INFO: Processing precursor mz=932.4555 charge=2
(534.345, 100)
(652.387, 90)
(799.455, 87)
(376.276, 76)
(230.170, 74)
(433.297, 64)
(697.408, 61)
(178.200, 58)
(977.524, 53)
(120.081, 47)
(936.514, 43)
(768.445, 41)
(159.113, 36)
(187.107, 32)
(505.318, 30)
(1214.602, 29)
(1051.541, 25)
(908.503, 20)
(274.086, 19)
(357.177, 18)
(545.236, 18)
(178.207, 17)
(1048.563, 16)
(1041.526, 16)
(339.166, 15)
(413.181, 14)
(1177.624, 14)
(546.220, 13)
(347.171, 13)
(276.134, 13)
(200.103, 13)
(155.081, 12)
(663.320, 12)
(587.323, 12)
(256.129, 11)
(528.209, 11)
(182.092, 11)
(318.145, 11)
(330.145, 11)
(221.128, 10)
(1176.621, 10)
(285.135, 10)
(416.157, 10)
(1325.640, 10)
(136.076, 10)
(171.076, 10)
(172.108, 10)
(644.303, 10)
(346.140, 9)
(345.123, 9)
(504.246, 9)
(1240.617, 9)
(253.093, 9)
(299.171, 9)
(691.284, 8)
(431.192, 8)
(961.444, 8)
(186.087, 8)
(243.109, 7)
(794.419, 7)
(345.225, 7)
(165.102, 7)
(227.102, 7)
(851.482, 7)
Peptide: SVSTFQYDHFFEK[+229.1629] [confident, 99%]
Mods: a TMT 6/10/11-plex tag on K13
Chemical formula: C85[13C]4H123N18[15N]O25
Monoisotopic mass: 1862.9042 Da
Precursor mass error: -4.2 ppm
Bond coverage: 8 of 12
From protein: 5-aminolevulinate synthase, non-specific, mitochondrial (Alas1, Q8VC19)
Residues: 195-207
Organism: Mus musculus
Precursor neutral mass: 1862.896 Da
Assigned peaks: y1 (376.276); y2 (505.318); y3 (652.387); y4 (799.455); y5 (936.514); y6 (1051.541); y7 (1214.602); b2 (187.107); y8-NH3 (1325.640); y8-NH3(2+) (663.320); b3-H2O (256.129); b4-H2O (357.177); b5-H2O (504.246); a2 (159.113); int(YDH) (416.157); immonium F (120.081); immonium Y (136.076); whole tag (230.170)

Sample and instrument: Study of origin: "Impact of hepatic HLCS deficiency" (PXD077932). The sample was sourced from Mus musculus. The sample: run type: fraction series; material: liver; genotype: Hlcs floxed; time: 24 h fasted; tmt mix: eGFP-injected control and iCre-injected Hlcs liver knockout; fraction: 1. Digestion: trypsin. The spectra come from Orbitrap Fusion Lumos, and fragmentation was by HCD.